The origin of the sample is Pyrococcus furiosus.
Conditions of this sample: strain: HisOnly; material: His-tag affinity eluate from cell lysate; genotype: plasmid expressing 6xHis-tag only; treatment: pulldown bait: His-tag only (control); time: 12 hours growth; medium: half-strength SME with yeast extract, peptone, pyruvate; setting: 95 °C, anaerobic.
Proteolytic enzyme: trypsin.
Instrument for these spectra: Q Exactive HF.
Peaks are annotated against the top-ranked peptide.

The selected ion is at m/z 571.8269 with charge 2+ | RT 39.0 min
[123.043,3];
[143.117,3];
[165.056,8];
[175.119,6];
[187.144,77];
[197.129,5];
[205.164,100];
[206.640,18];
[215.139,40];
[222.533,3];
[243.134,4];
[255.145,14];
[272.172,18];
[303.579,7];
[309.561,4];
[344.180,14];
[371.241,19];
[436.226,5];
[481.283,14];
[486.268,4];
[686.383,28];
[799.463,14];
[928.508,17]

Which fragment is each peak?
175.12	y1
272.17	y2
371.24	y3
486.27	y4
686.38	y6
799.46	y7
928.51	y8
215.14	b2
344.18	b3
255.15	y2-NH3
197.13	b2-H2O
187.14	a2
243.13	int. LE

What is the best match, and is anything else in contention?
TLEISLDVPR, probability 99%

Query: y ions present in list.
y1, y2, y3, y4, y6, y7 and y8.

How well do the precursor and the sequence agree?
Using the theoretical m/z of 571.8244, one obtains an error of +4.3 ppm.